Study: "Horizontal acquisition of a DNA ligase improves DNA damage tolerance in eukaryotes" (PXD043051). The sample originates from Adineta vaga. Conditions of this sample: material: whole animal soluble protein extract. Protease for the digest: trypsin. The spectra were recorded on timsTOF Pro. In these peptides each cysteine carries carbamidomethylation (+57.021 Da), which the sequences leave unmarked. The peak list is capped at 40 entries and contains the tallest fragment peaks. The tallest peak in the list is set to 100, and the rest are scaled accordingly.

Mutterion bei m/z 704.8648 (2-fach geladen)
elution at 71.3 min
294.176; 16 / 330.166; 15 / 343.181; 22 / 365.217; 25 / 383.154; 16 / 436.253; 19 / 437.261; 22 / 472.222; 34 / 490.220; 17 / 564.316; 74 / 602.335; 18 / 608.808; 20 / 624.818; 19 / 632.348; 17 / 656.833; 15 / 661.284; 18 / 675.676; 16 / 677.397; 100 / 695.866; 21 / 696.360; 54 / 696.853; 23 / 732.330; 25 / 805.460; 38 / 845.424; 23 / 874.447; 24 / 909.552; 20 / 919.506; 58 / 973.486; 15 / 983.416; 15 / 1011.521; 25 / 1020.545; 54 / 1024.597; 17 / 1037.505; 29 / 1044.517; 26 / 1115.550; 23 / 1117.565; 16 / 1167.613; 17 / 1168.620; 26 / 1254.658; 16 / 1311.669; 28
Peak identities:
y2 +FK 294.176
y3 +A 365.217
y4 +A 436.253
y5 +Q 564.316
y6 +I 677.397
y7 +Q 805.460
y8 +N 919.506
y9 +T 1020.545
y10 +F 1167.613
y11 +S 1254.658
y12 +G 1311.669
b5 490.220
b7 +NQ 732.330
b8 +I 845.424
b9 +Q 973.486
b10 +A 1044.517
b11 +A 1115.550
b5-H2O 472.222
precursor-H2O^2 695.866
precursor-NH3^2 696.360
Suggested sequence: PGSFTNQIQAAFK
Posterior probability: 99%
Could also be: none
Molecular formula: C64H97N17O19; Monoisotopic mass: 1407.7147 Da; Precursor error: +0.3 ppm; Bond coverage: 11 of 12; Measured neutral mass: 1407.715 Da; Residues whose order the peaks leave open: F12-K13